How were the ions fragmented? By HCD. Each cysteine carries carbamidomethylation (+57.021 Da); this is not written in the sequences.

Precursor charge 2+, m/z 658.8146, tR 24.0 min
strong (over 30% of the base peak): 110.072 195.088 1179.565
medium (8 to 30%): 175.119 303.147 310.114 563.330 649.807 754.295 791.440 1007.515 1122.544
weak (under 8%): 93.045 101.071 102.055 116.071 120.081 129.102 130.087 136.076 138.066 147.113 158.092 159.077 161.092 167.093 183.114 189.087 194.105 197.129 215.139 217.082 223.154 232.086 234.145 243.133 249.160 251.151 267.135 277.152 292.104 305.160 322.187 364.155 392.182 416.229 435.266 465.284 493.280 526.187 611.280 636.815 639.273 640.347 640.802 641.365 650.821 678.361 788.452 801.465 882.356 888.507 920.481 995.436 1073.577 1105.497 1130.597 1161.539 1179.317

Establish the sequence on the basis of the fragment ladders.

At charge 2+, a precursor m/z of 658.8146 gives a neutral mass of 1315.615 Da.

Stepping through the y ions from the C-terminus, beginning from water plus a proton (19.018):
y1 175.119: +156.101 = R
y2 322.187: +147.068 = F
y3 435.266: +113.079 = L/I
y4 563.330: +128.064 = Q
y5 678.361: +115.031 = D
y6 791.440: +113.079 = L/I
y7 920.481: +129.041 = E
y8 1007.515: +87.034 = S
y9 1122.544: +115.029 = D
y10 1179.565: +57.021 = G
Between the last y ion and the whole peptide (MH+): 137.06 = H

b ions read from the N-terminal end; the starting point is a proton (1.007):
b2 195.088: +194.081 = a gap, perhaps G + H
b3 310.114: +115.026 = D
b5 526.187: +216.073 = a gap, perhaps D + T, or E + S
b6 639.273: +113.086 = L/I
b7 754.295: +115.022 = D
b8 882.356: +128.061 = Q
b9 995.436: +113.080 = L/I
From the final b ion to the full peptide (MH+, water subtracted): 303.18 = a gap, perhaps F + R

Match = HGDSEIDQLFR, mass (calc.) = 1315.616 Da. Telling L from I takes more than these masses.

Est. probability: 99%
Peak annotations: 175.12 (y1); 322.19 (y2); 435.27 (y3); 563.33 (y4); 678.36 (y5); 791.44 (y6); 920.48 (y7); 1007.52 (y8); 1122.54 (y9); 1179.57 (y10); 195.09 (b2); 310.11 (b3); 526.19 (b5); 639.27 (b6); 754.30 (b7); 882.36 (b8); 995.44 (b9); 158.09 (y1-NH3); 305.16 (y2-NH3); 292.10 (b3-H2O); 167.09 (a2); 611.28 (a6); 649.81 (parent-H2O²⁺); 189.09 (int SE-CO); 215.14 (int EI-CO); 217.08 (int SE); 243.13 (int EI); 101.07 (Q immonium); 102.06 (E immonium); 110.07 (H immonium); 120.08 (F immonium)